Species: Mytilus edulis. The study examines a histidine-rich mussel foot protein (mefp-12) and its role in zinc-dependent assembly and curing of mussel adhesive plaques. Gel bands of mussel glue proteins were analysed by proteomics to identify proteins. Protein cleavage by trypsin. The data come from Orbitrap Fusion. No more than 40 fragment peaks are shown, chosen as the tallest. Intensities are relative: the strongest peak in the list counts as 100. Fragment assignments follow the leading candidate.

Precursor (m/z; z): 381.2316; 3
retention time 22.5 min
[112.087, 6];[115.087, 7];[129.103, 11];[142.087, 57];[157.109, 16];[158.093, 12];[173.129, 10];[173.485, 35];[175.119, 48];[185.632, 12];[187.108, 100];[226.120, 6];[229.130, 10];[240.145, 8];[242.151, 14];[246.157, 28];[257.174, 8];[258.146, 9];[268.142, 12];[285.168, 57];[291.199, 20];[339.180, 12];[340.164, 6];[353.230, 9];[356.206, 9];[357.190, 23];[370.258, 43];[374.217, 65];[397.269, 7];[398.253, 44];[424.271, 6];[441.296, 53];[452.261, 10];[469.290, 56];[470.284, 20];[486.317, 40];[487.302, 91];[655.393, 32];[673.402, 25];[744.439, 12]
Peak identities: 175.119 y1 | 246.157 y2 | 374.217 y3 | 487.302 y4 | 673.402 y5 | 744.439 y6 | 285.168 b2 | 398.253 b3 | 469.290 b4 | 655.393 b5 | 157.109 y1-H2O | 158.093 y1-NH3 | 229.130 y2-NH3 | 356.206 y3-H2O | 357.190 y3-NH3 | 268.142 b2-NH3 | 452.261 b4-NH3 | 257.174 a2 | 370.258 a3 | 441.296 a4 | 242.151 internal QI | 258.146 internal AK(+58.01) | 112.087 R-NH3 immonium
Interpretation: RQIAK(+58.01)LQAR, 0.75
Precursor neutral mass: 1140.673 Da